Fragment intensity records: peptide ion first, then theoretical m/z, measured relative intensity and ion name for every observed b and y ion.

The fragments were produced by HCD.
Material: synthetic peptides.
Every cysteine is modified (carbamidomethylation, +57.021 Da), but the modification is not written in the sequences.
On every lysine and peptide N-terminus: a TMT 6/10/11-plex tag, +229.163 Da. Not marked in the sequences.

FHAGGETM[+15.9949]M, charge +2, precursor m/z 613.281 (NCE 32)
150.058:91 [y(1)]
297.094:345 [y(2)]
321.682:127 [b(4)^2+]
350.192:236 [b(5)^2+]
377.239:182 [b(1)]
398.141:127 [y(3)]
414.714:818 [b(6)^2+]
465.238:854 [b(7)^2+]
514.298:599 [b(2)]
538.755:291 [b(8)^2+]
585.335:490 [b(3)]
642.356:291 [b(4)]
699.378:327 [b(5)]
828.420:999 [b(6)]
929.468:272 [b(7)]
1076.503:36 [b(8)]

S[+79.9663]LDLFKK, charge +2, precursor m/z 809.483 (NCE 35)
376.276:559 [y(1)]
397.169:250 [b(1)]
497.347:999 [y(4)^2+]
554.860:140 [y(5)^2+]
611.402:370 [y(6)^2+]
621.849:70 [b(6)^2+]
625.280:240 [b(3)]
733.534:370 [y(2)]
880.602:300 [y(3)]
993.686:849 [y(4)]
1108.713:230 [y(5)]
1221.797:190 [y(6)]

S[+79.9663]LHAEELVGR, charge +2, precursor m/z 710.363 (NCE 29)
175.119:809 [y(1)]
232.140:549 [y(2)]
397.169:999 [b(1)]
424.199:180 [b(5)^2+]
444.293:879 [y(4)]
455.741:220 [y(8)^2+]
488.721:859 [b(6)^2+]
545.263:450 [b(7)^2+]
573.336:989 [y(5)]
702.378:809 [y(6)]
718.349:180 [b(4)]
773.415:859 [y(7)]
910.474:839 [y(8)]
976.434:180 [b(6)]
1023.558:679 [y(9)]
1188.586:220 [b(8)]

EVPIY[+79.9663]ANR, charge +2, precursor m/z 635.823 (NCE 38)
175.119:480 [y(1)]
289.162:80 [y(2)]
359.213:999 [b(1)]
407.186:30 [y(6)^2+]
458.281:859 [b(2)]
555.334:60 [b(3)]
603.229:50 [y(4)]
668.418:380 [b(4)]
716.313:20 [y(5)]
813.365:589 [y(6)]
911.448:90 [b(5)]
912.434:270 [y(7)]
982.485:50 [b(6)]

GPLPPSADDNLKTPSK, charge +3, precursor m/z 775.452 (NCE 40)
287.192:539 [b(1)]
376.276:250 [y(1)]
384.244:240 [b(2)]
463.308:80 [y(2)]
497.328:999 [b(3)]
509.837:80 [y(5)^2+]
560.361:779 [y(3)]
566.379:90 [y(6)^2+]
594.381:50 [b(4)]
623.400:190 [y(7)^2+]
661.408:350 [y(4)]
680.914:120 [y(8)^2+]
738.427:20 [y(9)^2+]
773.946:20 [y(10)^2+]
778.466:50 [b(6)]
817.462:40 [y(11)^2+]
832.475:80 [b(12)^2+]
849.503:30 [b(7)]
865.988:130 [y(12)^2+]
882.998:20 [b(13)^2+]
914.514:240 [y(13)^2+]
964.530:90 [b(8)]
1018.666:90 [y(5)]
1079.557:130 [b(9)]
1131.750:20 [y(6)]
1193.600:70 [b(10)]
1245.793:40 [y(7)]
1306.684:40 [b(11)]
1360.820:20 [y(8)]
1475.847:20 [y(9)]
1730.969:20 [y(12)]
1828.022:10 [y(13)]

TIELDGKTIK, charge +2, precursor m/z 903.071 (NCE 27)
331.218:150 [b(1)]
376.276:370 [y(1)]
444.302:140 [b(2)]
489.360:100 [y(2)]
502.847:999 [y(5)^2+]
560.361:30 [y(6)^2+]
573.345:210 [b(3)]
590.407:100 [y(3)]
616.903:130 [y(7)^2+]
658.895:40 [b(8)^2+]
681.424:40 [y(8)^2+]
686.429:100 [b(4)]
715.437:210 [b(9)^2+]
737.966:80 [y(9)^2+]
801.456:839 [b(5)]
1004.687:629 [y(5)]
1119.714:100 [y(6)]
1215.735:40 [b(7)]
1232.798:110 [y(7)]
1316.783:30 [b(8)]
1361.840:70 [y(8)]
1429.867:90 [b(9)]
1474.925:50 [y(9)]